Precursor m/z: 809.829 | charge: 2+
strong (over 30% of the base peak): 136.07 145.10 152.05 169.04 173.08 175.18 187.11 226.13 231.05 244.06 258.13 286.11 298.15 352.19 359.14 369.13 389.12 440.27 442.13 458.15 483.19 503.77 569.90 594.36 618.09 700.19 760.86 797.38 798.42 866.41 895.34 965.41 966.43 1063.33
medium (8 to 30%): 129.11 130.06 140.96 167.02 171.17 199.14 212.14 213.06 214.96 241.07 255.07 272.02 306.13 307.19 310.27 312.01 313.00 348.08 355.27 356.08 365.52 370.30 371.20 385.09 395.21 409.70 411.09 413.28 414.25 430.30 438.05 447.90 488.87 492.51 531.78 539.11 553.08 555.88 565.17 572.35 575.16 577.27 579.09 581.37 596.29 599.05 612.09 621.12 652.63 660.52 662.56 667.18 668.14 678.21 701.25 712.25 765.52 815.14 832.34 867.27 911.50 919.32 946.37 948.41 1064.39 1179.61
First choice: TAADVVS[+79.9663]PGANS[+79.9663]VDR, 0.99
Elemental formula: C59H101N19O30P2; Intensity explained: 29%; Source protein: OTU domain-containing protein 4 (Otud4, B2RRE7); Residues: 994-1008; Organism: Mus musculus; Residues the ladder does not order: T1-A2, P8-S12, V13-D14
Identified fragments: 145.10 (a2), 173.08 (b2), 175.18 (y1), 226.13 (b3-H2O), 244.06 (b3), 359.14 (b4), 389.12 (y3), 430.30 (a5), 440.27 (b5-H2O), 458.15 (b5 or y4-H3PO4), 531.78 (y9++), 539.11 (y4-NH3 or b6-H2O), 581.37 (y10++), 700.19 (y7-H3PO4), 701.25 (y7-H3PO4 isotope), 760.86 (p-H3PO4++), 797.38 (y8-H3PO4), 895.34 (y8), 965.41 (b11-H3PO4), 966.43 (b11-H3PO4 isotope), 1063.33 (b11 or y10-H3PO4)

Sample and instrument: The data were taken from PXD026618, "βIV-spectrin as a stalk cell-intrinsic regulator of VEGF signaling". Taxon: Mus musculus. Sample details: material: endothelial cells; extract: phosphopeptide enrichment, TiO2. The measurements were made on Orbitrap Fusion Lumos. MS2 resolution: low (0.5 m/z tolerance).